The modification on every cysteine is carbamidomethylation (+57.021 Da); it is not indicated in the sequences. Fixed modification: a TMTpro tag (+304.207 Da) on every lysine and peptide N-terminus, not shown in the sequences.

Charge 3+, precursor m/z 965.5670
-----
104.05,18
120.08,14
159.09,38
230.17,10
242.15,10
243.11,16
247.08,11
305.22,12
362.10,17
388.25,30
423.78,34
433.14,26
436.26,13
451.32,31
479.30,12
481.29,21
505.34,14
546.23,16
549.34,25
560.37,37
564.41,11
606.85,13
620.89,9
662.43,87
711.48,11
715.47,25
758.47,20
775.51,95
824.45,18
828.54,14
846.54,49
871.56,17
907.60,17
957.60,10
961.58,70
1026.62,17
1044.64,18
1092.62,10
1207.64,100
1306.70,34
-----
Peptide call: VTPLLESWALSQVAGMPVFLK
Confidence: 90%
Formula: C124[13C]14H222N26[15N]4O34S
Precursor error: +5.4 ppm
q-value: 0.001
Protein match: Serine dehydratase-like (Sdsl, Q8R238)
Measured neutral mass: 2893.679 Da
Order not fixed by the main ion series: V1-T2, P3-L4, W8-M16, P17-V18
Assignments: 451.32 y1; 564.41 y2; 711.48 y3; 907.60 y5; 505.34 b2; 715.47 b4; 828.54 b5; 957.60 b6; 1044.64 b7; 1026.62 b7-H2O; 104.05 imm(M); 120.08 imm(F); 159.09 imm(W); 305.22 intact tag

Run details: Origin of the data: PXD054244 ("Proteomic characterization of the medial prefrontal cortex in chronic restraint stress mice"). This sample is of Mus musculus origin. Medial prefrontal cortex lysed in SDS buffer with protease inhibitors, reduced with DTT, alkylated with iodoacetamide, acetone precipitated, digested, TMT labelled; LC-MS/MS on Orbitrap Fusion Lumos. Recorded for this sample: material: medial prefrontal cortex. The proteins had been digested by trypsin. Acquisition instrument: Orbitrap Fusion Lumos.